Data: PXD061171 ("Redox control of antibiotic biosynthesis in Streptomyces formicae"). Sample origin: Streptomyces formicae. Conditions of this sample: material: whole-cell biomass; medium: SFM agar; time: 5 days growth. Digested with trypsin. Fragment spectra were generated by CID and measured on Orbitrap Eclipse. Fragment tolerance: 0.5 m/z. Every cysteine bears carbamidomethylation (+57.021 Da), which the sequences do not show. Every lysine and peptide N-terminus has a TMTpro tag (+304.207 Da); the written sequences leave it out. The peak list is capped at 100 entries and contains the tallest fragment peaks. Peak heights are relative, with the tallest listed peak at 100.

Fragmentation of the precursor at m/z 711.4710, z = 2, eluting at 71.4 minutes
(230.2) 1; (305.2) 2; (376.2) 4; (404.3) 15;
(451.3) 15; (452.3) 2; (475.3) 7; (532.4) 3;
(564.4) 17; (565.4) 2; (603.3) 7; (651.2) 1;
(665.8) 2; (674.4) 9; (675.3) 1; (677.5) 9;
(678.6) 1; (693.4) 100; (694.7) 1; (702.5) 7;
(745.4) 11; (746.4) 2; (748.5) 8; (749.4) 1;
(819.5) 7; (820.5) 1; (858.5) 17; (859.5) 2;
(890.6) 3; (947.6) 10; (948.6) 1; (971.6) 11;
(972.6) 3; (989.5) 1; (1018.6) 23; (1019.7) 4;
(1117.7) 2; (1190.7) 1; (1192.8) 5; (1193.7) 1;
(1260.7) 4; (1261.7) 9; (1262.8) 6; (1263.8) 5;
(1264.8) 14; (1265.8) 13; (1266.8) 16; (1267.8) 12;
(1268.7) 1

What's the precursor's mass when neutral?
Neutral mass: 1420.927 Da; formula: (m/z − 1.00728) × 2.

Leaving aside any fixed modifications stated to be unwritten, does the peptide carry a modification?
No, none.

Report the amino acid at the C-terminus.
Lysine, K.

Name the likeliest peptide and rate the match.
VAGVILNK (confidence 0.95)

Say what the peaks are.
451.3: y1+
890.6: y5+
947.6: y6+
1018.6: y7+
404.3: b1+
475.3: b2+
532.4: b3+
971.6: b7+
376.2: a1+
603.3: a4+
702.5: precursor-H2O++
452.3: y1+ isotope
948.6: y6+ isotope
972.6: b7+ isotope
1019.7: y7+ isotope

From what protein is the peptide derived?
Hydrogenobyrinate a,c-diamide synthase (cobB, A0A291Q507), residues 145 to 152.